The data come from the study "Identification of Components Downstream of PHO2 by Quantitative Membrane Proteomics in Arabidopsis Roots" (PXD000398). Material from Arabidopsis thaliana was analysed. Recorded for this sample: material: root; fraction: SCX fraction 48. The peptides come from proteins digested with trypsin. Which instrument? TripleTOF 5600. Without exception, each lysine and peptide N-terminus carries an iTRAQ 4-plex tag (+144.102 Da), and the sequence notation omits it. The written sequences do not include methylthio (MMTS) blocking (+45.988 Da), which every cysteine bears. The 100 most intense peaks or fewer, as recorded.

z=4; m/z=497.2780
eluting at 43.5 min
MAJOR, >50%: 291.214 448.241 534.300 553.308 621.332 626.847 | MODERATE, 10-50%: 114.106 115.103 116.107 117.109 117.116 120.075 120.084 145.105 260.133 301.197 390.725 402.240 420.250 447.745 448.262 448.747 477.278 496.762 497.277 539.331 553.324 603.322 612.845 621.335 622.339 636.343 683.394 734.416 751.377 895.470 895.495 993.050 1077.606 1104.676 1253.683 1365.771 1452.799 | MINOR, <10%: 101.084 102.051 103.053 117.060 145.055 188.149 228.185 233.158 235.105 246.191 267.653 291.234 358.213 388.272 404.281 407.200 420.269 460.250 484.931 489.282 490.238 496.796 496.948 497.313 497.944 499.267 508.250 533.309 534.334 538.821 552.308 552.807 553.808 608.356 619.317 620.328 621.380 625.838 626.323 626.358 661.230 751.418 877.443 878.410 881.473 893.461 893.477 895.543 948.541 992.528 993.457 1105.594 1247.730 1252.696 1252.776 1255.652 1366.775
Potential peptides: {"DFTKDPIFISGGEK": "99%"}
PTMs: only the fixed ones
Formula: C83[13C]9H144N19[15N]3O26
Calculated monoisotopic mass: 1985.0835 Da
Error: -0.3 ppm
Matched intensity: 63%
Bond coverage: 13 of 13
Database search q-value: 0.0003
Observed mass: 1985.083 Da
Marked peaks:
  114.106 reporter
  115.103 reporter
  116.107 reporter
  117.109 reporter
  117.116 reporter
  260.133 b1
  267.653 y4++
  291.214 y1
  358.213 int PIF
  390.725 b4++
  402.240 y2-H2O
  407.200 b2
  420.250 y2
  448.241 b5++
  448.747 b5++ M+1
  460.250 y3-NH3
  477.278 y3
  489.282 y8-NH3++
  490.238 b3-H2O
  497.277 prec++++
  508.250 b3
  534.300 y4
  553.308 b7++
  553.808 b7++ M+1
  603.322 y5-H2O
  621.332 y5
  622.339 y5 M+1
  626.847 b8++
  636.343 int FTKD
  683.394 b9++
  734.416 y6
  881.473 y7
  895.470 b5
  992.528 b6
  1105.594 b7
  1252.696 b8
  1365.771 b9
  1366.775 b9 M+1
  1452.799 b10